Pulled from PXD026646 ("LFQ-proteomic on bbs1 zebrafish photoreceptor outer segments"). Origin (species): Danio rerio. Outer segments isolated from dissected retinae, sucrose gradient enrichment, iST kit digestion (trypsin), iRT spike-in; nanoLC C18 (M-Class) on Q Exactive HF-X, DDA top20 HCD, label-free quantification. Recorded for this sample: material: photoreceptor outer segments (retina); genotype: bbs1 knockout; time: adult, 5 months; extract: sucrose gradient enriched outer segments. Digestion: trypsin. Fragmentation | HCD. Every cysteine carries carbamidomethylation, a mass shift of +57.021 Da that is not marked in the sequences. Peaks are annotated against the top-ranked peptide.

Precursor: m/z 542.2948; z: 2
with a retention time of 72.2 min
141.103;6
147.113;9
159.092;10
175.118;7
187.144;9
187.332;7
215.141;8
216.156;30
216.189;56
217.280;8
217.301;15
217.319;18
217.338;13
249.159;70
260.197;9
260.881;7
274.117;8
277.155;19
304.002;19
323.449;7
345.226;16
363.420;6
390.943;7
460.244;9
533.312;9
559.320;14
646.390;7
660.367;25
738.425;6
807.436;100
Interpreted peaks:
175.118	y1
345.226	y3
559.320	y5
660.367	y6
807.436	y7
277.155	b2
249.159	a2
Best match: YIFTVDVAR
Certainty: 99%
Modified residues: none
Monoisotopic mass: 1082.5760 Da
Bond coverage: 5 of 8
From protein: Cystatin C (amyloid angiopathy and cerebral hemorrhage) (cst3, B8A4C9)
Position in protein: 73-81
Protein's organism: Danio rerio
Precursor neutral mass: 1082.575 Da
Order taken from the database: Y1-I2, V5-D6, V7-A8